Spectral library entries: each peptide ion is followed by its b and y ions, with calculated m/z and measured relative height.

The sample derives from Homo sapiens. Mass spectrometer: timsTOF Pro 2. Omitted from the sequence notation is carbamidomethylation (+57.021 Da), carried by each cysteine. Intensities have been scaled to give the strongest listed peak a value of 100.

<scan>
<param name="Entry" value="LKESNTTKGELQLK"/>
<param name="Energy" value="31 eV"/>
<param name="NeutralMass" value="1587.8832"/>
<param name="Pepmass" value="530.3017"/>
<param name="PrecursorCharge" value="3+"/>
<x>260.197 344.205 371.229 388.255 408.253 458.261 501.340 509.301 544.783 566.322 572.304 601.325 609.838 630.382 665.354 673.352 674.359 687.404 738.407 774.399 815.499 916.546 1017.594 1131.637 1218.669</x>
<height>35 10 60 44 22 60 46 33 100 78 11 10 9 30 40 31 53 42 25 20 20 9 9 20 9</height>
<ann>"y2" "y6^2" "b3" "y3" "y7^2" "b4" "y4" "y9^2" "b10^2" "y10^2" "b5" "b11^2" "y11^2" "y5" "b12^2" "b6" "y12^2" "y6" "y13^2" "b7" "y7" "y8" "y9" "y10" "y11"</ann>
</scan>

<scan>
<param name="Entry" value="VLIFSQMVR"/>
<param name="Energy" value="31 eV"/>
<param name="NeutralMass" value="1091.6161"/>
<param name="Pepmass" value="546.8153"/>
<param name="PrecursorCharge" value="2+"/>
<x>405.228 533.286 620.318 688.403 767.387 880.471 993.555</x>
<height>42 53 99 40 100 71 11</height>
<ann>"y3" "y4" "y5" "b6" "y6" "y7" "y8"</ann>
</scan>

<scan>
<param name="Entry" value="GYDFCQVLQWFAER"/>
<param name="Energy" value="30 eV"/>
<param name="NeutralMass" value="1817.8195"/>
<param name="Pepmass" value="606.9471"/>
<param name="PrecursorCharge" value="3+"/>
<x>304.162 336.119 375.199 522.267 643.218 708.346 771.277 836.405 949.489 983.429 1048.557 1176.616</x>
<height>100 12 62 64 51 98 13 44 16 12 27 55</height>
<ann>"y2" "b3" "y3" "y4" "b5" "y5" "b6" "y6" "y7" "b8" "y8" "y9"</ann>
</scan>

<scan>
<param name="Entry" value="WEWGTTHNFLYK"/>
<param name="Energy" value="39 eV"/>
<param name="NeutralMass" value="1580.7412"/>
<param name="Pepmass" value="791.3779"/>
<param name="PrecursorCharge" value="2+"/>
<x>310.176 316.129 423.260 502.208 559.230 570.329 660.278 684.372 821.430 922.478 1023.526 1080.547 1159.496 1266.627 1272.580 1435.643</x>
<height>36 65 16 78 71 79 63 41 56 41 16 16 70 100 35 40</height>
<ann>"y2" "b2" "y3" "b3" "b4" "y4" "b5" "y5" "y6" "y7" "y8" "y9" "b9" "y10" "b10" "b11"</ann>
</scan>

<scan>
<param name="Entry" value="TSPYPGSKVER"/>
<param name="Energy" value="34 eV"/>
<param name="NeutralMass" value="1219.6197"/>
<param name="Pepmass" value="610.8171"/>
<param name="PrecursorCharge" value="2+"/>
<x>403.230 449.203 618.357 675.378 772.431 935.495 1032.547</x>
<height>72 67 100 37 84 74 37</height>
<ann>"y3" "b4" "y5" "y6" "y7" "y8" "y9"</ann>
</scan>

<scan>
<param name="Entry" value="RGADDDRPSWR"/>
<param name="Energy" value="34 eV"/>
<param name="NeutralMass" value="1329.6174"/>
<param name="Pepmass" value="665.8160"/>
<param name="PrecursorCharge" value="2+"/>
<x>515.221 630.248 701.384 816.411 931.438 1156.513</x>
<height>64 39 51 100 46 25</height>
<ann>"b5" "b6" "y5" "y6" "y7" "b10"</ann>
</scan>